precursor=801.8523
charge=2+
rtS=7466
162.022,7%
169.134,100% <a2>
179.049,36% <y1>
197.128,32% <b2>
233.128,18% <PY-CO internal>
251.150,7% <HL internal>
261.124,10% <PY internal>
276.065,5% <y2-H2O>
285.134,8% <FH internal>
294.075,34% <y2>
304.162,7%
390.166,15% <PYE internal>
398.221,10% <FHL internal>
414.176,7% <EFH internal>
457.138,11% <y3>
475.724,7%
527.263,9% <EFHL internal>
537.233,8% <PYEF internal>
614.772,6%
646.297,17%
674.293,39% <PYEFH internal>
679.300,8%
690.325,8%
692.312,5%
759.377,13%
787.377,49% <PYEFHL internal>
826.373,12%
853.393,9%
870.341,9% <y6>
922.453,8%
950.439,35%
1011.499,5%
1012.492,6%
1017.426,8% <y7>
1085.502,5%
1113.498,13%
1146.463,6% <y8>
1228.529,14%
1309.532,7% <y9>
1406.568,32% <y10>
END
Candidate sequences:
  PVPYEFHLYYDC(cam) (confident, 99%)
Molecular formula: C77H99N15O21S
Theoretical neutral mass: 1601.6861 Da
Precursor mass error: +2.5 ppm
Precursor neutral mass: 1601.690 Da
Order not fixed by the main ion series: P1-V2, H7-Y9

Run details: The sample: organism: Bdellovibrio bacteriovorus; material: cells; extract: whole cell extract; method: Q Exactive, HCD, 120 min gradient. Digestion was done with trypsin. The experiment used HCD for fragmentation.